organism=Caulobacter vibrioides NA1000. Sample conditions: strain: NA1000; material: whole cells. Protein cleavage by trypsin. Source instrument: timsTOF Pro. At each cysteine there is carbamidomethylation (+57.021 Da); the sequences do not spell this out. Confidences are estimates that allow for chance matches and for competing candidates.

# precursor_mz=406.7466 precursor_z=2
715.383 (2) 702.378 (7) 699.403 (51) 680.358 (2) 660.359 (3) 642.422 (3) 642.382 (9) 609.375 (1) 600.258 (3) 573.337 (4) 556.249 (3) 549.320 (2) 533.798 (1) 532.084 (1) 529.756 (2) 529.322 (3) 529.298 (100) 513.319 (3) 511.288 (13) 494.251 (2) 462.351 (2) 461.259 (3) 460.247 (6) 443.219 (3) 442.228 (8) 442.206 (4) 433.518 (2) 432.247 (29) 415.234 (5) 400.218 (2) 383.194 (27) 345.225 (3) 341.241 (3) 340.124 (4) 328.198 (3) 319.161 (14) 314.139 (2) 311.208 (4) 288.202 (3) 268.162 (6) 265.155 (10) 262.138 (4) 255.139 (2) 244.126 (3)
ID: LGLPLGDK
Confidence: 0.99
Mods: none
Theoretical neutral mass: 811.4804 Da
Precursor error: -2.1 ppm
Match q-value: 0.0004
Precursor neutral mass: 811.479 Da
Residues whose order the peaks leave open: D7-K8
Ions assigned: y2 262.138 | y3 319.161 | y4 432.247 | y5 529.298 | y5(2+) 265.155 | y6 642.382 | y7 699.403 | y2-18 244.126 | y5-18 511.288 | int. PLGD 383.194